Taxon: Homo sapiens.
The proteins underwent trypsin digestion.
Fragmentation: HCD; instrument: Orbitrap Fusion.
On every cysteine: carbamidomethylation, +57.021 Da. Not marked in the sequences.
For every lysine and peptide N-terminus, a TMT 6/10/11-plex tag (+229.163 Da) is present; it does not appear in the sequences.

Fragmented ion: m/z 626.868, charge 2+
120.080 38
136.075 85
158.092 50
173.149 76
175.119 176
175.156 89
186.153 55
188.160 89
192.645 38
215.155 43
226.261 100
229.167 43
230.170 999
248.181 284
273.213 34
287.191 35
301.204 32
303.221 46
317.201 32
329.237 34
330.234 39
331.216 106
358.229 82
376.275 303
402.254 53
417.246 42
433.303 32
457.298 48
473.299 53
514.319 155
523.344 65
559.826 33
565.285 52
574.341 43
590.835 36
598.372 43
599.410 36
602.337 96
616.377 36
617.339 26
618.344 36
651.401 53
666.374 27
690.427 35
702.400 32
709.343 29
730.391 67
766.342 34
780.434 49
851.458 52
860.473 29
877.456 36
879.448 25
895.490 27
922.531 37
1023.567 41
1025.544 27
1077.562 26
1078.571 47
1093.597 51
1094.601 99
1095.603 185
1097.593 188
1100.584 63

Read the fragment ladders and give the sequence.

Taking the precursor at m/z 626.868 with its charge of 2+, we get a neutral mass of 1251.721 Da.

The y-ion series, read from the C-terminus, with a start of 19.018 (water plus a proton):
y1 376.275: +357.257 = K(+229.16)
y2 523.344: +147.069 = F
y3 651.401: +128.057 = Q
y4 780.434: +129.033 = E
Gap from the last y ion to MH+: 472.29 = a gap (could be R + S, after taking off the terminal +229.16, in either order)

Start at 1.007 (a proton) and follow the b series from the N-terminus:
b1 331.216: +330.209 = T with the terminal +229.16
b2 402.254: +71.038 = A
b3 473.299: +71.045 = A
b4 602.337: +129.038 = E
b5 730.391: +128.054 = Q
b6 877.456: +147.065 = F
Gap between the last b ion and the whole peptide (MH+, less water): 357.26 = K(+229.16)

The spectrum is assigned to TAAEQFK, calculated mass 1251.723 Da.

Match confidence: almost certain
Labelled peaks:
- F immonium, 120.080
- whole tag, 230.170
- a1, 303.221
- b1, 331.216
- y1, 376.275
- b2, 402.254
- y5-H2O^2+, 417.246
- b3, 473.299
- y2, 523.344
- a4, 574.341
- b4, 602.337
- precursor-NH3^2+, 618.344
- y3, 651.401
- a5, 702.400
- b5, 730.391
- y4, 780.434
- b6, 877.456
- y6, 922.531